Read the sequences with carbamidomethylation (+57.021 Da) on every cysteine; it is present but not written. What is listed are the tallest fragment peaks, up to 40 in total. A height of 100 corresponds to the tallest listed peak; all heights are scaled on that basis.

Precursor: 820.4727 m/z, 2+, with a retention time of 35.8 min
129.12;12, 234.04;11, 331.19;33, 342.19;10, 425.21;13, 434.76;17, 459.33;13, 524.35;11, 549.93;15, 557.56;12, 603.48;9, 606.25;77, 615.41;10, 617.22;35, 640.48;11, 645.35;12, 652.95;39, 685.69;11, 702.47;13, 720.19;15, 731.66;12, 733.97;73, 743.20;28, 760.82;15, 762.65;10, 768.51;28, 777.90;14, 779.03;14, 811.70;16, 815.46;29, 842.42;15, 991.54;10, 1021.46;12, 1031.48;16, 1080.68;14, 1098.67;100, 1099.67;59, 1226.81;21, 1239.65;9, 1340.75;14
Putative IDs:
1. VTVNGAPSVGISVKPSK - almost certain, 99%
Mods: none
Molecular formula: C72H126N20O23
Calculated mass: 1638.9305 Da
Share of listed intensity explained: 40%
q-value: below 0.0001
Precursor neutral mass: 1638.931 Da
Fragment matches:
129.12;12 <y1-H2O+>, 234.04;11 <y2+>, 331.19;33 <y3+>, 342.19;10 <?>, 425.21;13 <?>, 434.76;17 <?>, 459.33;13 <y4+>, 524.35;11 <b6-H2O+>, 549.93;15 <y11++>, 557.56;12 <?>, 603.48;9 <?>, 606.25;77 <?>, 615.41;10 <?>, 617.22;35 <?>, 640.48;11 <?>, 645.35;12 <y6+>, 652.95;39 <?>, 685.69;11 <?>, 702.47;13 <?>, 720.19;15 <?>, 731.66;12 <?>, 733.97;73 <?>, 743.20;28 <?>, 760.82;15 <?>, 762.65;10 <?>, 768.51;28 <?>, 777.90;14 <?>, 779.03;14 <?>, 811.70;16 <prec-H2O++>, 815.46;29 <y8+>, 842.42;15 <?>, 991.54;10 <?>, 1021.46;12 <?>, 1031.48;16 <?>, 1080.68;14 <y11-H2O+>, 1098.67;100 <y11+>, 1099.67;59 <y11+ iso1>, 1226.81;21 <y13+>, 1239.65;9 <?>, 1340.75;14 <y14+>

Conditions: The sample originates from Arabidopsis thaliana. Sample details: treatment: CLE45 peptide; material: roots; dose: 20 nM; time: 3 h treatment; extract: anti-GFP immunoprecipitate, gel lane 15-250 kDa. Protein digestion was performed with trypsin. The mass spectrometer used for acquisition was Orbitrap Fusion. The fragment scans are low resolution (about ±0.5 m/z).